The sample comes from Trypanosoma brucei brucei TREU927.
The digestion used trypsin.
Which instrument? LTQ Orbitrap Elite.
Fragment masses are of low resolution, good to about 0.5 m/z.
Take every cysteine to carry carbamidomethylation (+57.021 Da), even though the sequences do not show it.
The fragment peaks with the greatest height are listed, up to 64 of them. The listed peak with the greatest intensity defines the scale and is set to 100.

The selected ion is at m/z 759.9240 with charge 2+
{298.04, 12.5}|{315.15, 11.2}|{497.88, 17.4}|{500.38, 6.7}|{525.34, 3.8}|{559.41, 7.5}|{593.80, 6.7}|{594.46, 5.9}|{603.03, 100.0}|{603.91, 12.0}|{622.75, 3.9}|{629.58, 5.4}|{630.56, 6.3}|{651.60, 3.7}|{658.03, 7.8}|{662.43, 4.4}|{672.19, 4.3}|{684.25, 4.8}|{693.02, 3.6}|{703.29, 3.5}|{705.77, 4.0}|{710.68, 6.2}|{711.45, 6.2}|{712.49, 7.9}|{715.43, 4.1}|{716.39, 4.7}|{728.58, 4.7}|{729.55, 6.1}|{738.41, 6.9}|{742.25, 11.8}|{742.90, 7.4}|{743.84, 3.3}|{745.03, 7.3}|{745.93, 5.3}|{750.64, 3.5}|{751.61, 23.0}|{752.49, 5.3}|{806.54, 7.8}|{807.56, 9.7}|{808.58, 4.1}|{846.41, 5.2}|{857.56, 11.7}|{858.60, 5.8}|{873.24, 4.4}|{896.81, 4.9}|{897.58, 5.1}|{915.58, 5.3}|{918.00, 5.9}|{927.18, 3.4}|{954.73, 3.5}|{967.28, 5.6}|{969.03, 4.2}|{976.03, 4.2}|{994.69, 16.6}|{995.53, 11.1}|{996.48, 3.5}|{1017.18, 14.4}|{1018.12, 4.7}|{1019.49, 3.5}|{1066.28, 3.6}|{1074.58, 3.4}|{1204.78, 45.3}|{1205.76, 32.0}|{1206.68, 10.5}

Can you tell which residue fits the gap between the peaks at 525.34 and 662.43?
The spacing comes out at 137.09. That corresponds to histidine (H), residue mass 137.06.

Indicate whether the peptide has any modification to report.
No, nothing to report.

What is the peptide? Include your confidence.
1) WQPLHEVEVLLR (very high)

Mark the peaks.
  298.04 b2-NH3
  315.15 b2
  497.88 y8^2+
  500.38 y4
  525.34 b4
  603.03 y10^2+
  629.58 y5
  662.43 b5
  711.45 y6-NH3
  728.58 y6
  857.56 y7
  858.60 y7 isotope
  994.69 y8
  995.53 y8 isotope
  1019.49 b8
  1204.78 y10
  1205.76 y10 isotope

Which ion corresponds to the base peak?
The signal at m/z 603.03 corresponds to y10^2+, namely the last 10 residues (PLHEVEVLLR), charge 2+.